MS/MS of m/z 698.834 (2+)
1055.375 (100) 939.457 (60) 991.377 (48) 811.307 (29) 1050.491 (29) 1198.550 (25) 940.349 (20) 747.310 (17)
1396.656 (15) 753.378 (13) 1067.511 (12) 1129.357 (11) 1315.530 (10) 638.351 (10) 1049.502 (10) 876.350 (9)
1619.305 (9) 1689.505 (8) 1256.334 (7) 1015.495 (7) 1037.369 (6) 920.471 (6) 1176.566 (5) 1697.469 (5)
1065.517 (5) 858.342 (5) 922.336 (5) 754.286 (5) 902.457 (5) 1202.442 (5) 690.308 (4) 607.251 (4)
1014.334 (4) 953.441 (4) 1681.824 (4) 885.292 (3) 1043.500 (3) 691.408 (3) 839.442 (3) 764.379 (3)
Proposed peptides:
1. TPMQWDNTIYK (prob. 0.99)
Mods: none; Calculated monoisotopic mass: 1395.6493 Da; Matched intensity: 32%; Backbone bonds with an ion: 5 of 10; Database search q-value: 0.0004; Protein: Trehalose-6-phosphate hydrolase (treA, Q184S7); Measured neutral mass: 1395.653 Da
Assignments:
1055.375 (100)(none) 939.457 (60)(y7) 991.377 (48)(none) 811.307 (29)(none) 1050.491 (29)(y8-NH3) 1198.550 (25)(y9) 940.349 (20)(none) 747.310 (17)(none)
1396.656 (15)(precursor) 753.378 (13)(y6) 1067.511 (12)(y8) 1129.357 (11)(none) 1315.530 (10)(none) 638.351 (10)(y5) 1049.502 (10)(y8-H2O) 876.350 (9)(none)
1619.305 (9)(none) 1689.505 (8)(none) 1256.334 (7)(none) 1015.495 (7)(none) 1037.369 (6)(none) 920.471 (6)(none) 1176.566 (5)(none) 1697.469 (5)(none)
1065.517 (5)(none) 858.342 (5)(none) 922.336 (5)(none) 754.286 (5)(none) 902.457 (5)(none) 1202.442 (5)(none) 690.308 (4)(none) 607.251 (4)(none)
1014.334 (4)(none) 953.441 (4)(none) 1681.824 (4)(none) 885.292 (3)(none) 1043.500 (3)(none) 691.408 (3)(none) 839.442 (3)(none) 764.379 (3)(none)

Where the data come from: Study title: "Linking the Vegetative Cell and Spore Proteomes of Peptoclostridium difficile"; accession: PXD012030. The sample was taken from Clostridioides difficile 630. Digestion enzyme: trypsin.